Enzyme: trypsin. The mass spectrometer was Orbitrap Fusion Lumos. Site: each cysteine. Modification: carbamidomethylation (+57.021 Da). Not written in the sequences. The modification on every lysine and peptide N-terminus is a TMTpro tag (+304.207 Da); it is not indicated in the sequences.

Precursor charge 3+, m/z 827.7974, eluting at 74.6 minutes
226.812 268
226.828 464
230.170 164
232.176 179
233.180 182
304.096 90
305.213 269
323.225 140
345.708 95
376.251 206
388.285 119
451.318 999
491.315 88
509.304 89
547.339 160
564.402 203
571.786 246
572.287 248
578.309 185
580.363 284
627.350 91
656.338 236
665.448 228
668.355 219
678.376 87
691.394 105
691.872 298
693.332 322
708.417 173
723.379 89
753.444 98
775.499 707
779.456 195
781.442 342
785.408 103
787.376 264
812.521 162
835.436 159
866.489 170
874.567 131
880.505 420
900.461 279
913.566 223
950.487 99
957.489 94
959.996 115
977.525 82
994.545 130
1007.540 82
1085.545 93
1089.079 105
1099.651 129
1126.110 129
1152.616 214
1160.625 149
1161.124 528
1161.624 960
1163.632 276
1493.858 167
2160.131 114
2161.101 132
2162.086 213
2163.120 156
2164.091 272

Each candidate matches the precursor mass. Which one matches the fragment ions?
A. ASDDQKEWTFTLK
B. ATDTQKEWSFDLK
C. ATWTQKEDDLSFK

A, sequence ASDDQKEWTFTLK.

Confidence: confident, 99%
Ion assignments: 451.318 (y1), 693.332 (b4), 691.872 (b7^2), 900.461 (b10-17^2), 305.213 (tag ion), 665.448 (y3), 913.566 (y5), 376.251 (b1), 564.402 (y2), 578.309 (b3), 812.521 (y4), 835.436 (b9^2), 1099.651 (y6), 950.487 (b11-18^2), 627.350 (b6^2)